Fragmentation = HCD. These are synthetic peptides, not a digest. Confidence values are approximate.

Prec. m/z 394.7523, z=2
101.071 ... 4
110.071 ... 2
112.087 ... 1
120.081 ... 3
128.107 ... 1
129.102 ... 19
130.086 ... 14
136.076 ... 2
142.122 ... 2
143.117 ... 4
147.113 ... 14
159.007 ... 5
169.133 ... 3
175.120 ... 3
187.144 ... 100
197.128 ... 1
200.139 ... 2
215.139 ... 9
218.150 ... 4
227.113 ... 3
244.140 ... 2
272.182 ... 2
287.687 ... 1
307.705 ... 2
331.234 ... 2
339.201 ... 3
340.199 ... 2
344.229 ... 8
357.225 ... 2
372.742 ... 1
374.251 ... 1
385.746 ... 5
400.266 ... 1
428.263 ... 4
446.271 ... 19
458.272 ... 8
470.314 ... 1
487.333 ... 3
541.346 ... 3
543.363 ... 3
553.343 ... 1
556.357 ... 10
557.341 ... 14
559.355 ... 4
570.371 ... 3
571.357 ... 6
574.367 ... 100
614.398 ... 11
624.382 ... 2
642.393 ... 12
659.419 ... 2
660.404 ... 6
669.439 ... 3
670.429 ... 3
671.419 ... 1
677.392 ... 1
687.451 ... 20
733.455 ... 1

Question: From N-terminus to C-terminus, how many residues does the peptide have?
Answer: A total of 7 residues.

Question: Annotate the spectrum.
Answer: 147.113 y1+ +K | 218.150 y2+ +A | 331.234 y3+ +L | 487.333 y4+ +R | 574.367 y5+ +S | 287.687 y5++ | 687.451 y6+ +L | 344.229 y6++ | 215.139 b2+ +TL | 458.272 b4+ +SR | 571.357 b5+ +L | 642.393 b6+ +A | 129.102 y1-H2O+ | 130.086 y1-NH3+ | 200.139 y2-H2O+ | 556.357 y5-H2O+ | 557.341 y5-NH3+ | 669.439 y6-H2O+ | 670.429 y6-NH3+ | 197.128 b2-H2O+ | 553.343 b5-H2O+ | 624.382 b6-H2O+ | 187.144 a2+ | 543.363 a5+ | 614.398 a6+ | 385.746 p-H2O++ | 244.140 internal SR | 357.225 internal LSR | 428.263 internal SRLA | 112.087 R-NH3 immonium

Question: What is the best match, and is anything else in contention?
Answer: TLSRLAK, 0.99

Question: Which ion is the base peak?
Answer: Ion: a2+. m/z: 187.144. Corresponds to the first 2 residues (TL), charge 1+, minus CO.

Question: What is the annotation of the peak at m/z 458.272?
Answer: The m/z 458.272 peak is b4+, meaning the first 4 residues (TLSR), charge 1+.

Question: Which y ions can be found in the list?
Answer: y1, y2, y3, y4, y5 and y6.

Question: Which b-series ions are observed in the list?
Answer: b2, b4, b5 and b6.